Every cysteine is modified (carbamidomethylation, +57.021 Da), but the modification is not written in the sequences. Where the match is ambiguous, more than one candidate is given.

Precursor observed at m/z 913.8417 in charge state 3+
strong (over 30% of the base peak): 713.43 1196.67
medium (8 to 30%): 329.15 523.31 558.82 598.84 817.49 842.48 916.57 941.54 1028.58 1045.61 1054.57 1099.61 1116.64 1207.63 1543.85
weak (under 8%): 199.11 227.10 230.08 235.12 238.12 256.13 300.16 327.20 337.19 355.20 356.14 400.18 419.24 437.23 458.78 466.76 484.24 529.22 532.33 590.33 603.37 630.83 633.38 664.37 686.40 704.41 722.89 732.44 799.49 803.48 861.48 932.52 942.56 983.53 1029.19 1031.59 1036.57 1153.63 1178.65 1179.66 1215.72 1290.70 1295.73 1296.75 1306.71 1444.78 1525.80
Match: IAPHLATLVEAVNDVPASVEPSAVALR (confidence 99%)
Elemental formula: C122H203N33O38; Share of listed intensity explained: 79%; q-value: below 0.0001; Neutral mass: 2738.503 Da
Labelled peaks: 199.11: internal EP-CO; 227.10: internal EP; 230.08: internal ND; 235.12: internal PH; 238.12: internal PAS-H2O; 256.13: internal PAS; 300.16: internal VEA; 329.15: internal VND; 355.20: internal VPAS; 400.18: internal AVND; 419.24: b4; 458.78: b9^2+; 484.24: internal PASVE; 523.31: b10^2+; 532.33: b5; 558.82: b11^2+; 598.84: y12^2+; 603.37: b6; 633.38: internal PHLATL; 686.40: b7-H2O; 704.41: b7; 713.43: y7; 722.89: b14^2+; 799.49: b8-H2O; 817.49: b8; 842.48: y8; 916.57: b9; 941.54: y9; 1028.58: y10; 1045.61: b10; 1099.61: y11; 1116.64: b11; 1178.65: y12-H2O; 1179.66: y12-H2O 13C; 1196.67: y12; 1215.72: b12; 1295.73: y13; 1444.78: b14; 1543.85: b15

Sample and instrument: Protein cleavage by trypsin. These are HCD spectra.